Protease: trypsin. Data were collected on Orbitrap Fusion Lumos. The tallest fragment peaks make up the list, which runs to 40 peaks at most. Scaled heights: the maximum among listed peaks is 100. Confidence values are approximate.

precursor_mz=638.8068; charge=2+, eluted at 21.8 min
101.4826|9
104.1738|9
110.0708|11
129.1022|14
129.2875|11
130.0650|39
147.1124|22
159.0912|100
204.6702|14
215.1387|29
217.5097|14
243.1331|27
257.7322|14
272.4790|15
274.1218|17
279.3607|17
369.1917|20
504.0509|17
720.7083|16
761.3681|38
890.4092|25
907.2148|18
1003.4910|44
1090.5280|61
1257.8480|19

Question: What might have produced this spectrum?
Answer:
1. WSLELEDQEK, probability 0.99

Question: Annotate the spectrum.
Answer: 129.1022 y1-H2O | 147.1124 y1 | 159.0912 imm W | 215.1387 internal LE-CO | 243.1331 internal LE | 274.1218 b2 | 369.1917 b3-H2O | 761.3681 y6 | 890.4092 y7 | 1003.4910 y8 | 1090.5280 y9